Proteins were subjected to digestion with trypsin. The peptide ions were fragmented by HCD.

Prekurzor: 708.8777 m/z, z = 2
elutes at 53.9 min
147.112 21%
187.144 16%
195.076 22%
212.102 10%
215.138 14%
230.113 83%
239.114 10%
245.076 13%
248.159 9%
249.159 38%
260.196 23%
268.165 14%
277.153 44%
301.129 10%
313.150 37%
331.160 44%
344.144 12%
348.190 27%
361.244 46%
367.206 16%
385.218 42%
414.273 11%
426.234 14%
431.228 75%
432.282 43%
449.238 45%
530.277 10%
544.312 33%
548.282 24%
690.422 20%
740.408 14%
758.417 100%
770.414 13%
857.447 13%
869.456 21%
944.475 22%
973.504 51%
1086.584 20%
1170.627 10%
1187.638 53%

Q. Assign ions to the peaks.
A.
y(1) 147.11
int(TL-CO) 187.14
b(2)-H2O 212.10
int(TL) 215.14
b(2) 230.11
int(HT) 239.11
y(2) 248.16
int(LY-CO) 249.16
int(LY) 277.15
int(YH) 301.13
b(3)-H2O 313.15
b(3) 331.16
y(3)-H2O 367.21
y(3) 385.22
b(4)-H2O 426.23
y(4) 548.28
y(6)-H2O 740.41
y(6) 758.42
y(8) 973.50
y(9) 1086.58
y(10) 1187.64

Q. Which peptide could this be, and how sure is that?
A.
1) TQTLSQPLYHTK (99%)
Further peaks fit a co-eluting peptide: EDVMSSGGGAAPAAAK (2+, m/z 709.83): b(2) 245.08, b(3) 344.14, y(10) 770.41, y(11) 857.45, y(12) 944.48